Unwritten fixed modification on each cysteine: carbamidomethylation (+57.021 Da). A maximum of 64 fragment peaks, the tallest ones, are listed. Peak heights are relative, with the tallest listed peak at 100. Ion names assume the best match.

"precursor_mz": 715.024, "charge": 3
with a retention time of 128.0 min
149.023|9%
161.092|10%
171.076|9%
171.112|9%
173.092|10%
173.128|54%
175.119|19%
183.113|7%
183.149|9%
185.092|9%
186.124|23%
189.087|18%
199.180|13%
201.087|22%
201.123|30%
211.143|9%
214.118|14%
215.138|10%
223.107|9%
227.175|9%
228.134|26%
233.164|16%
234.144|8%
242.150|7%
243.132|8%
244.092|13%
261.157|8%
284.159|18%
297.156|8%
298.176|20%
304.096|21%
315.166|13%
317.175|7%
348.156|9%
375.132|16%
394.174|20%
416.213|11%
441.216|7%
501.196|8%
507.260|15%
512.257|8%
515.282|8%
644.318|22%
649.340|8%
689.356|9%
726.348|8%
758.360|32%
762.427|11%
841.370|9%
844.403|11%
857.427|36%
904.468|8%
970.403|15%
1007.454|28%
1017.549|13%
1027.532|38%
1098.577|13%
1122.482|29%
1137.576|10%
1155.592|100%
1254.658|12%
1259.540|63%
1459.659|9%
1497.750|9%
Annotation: a2+ = 161.092 | b2-H2O+ = 171.076 | b2+ = 189.087 | internal AVG = 228.134 | y2+ = 234.144 | internal AGI = 242.150 | internal GDA = 244.092 | b3-H2O+ = 284.159 | internal SIN-H2O = 297.156 | internal MGD = 304.096 | internal SIN = 315.166 | internal MGDA = 375.132 | y3+ = 394.174 | b4+ = 416.213 | y4+ = 507.260 | b5+ = 515.282 | y5+ = 644.318 | y6+ = 758.360 | y7+ = 857.427 | y9+ = 1027.532 | y10+ = 1098.577 | y11-H2O+ = 1137.576 | y11+ = 1155.592 | y12+ = 1254.658 | y15+ = 1497.750
Match: TSINVMGDAVGAGIVNHLCSK, probability 99%
Mods: only the fixed ones | Chemical formula: C89H151N27O30S2 | Theoretical neutral mass: 2142.0562 Da | Intensity explained: 46% | Bonds covered: 14 of 20 | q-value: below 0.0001 | Taxon: Schistosoma mansoni | Neutral mass: 2142.050 Da

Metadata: Sample source (organism): Schistosoma mansoni. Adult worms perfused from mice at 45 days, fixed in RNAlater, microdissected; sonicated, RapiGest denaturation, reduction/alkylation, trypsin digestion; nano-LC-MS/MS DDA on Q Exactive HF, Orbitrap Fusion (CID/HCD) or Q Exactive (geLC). Sample details: material: male posterior third (back end); time: adult, 45 days after mouse infection; sex: male. Digest: trypsin.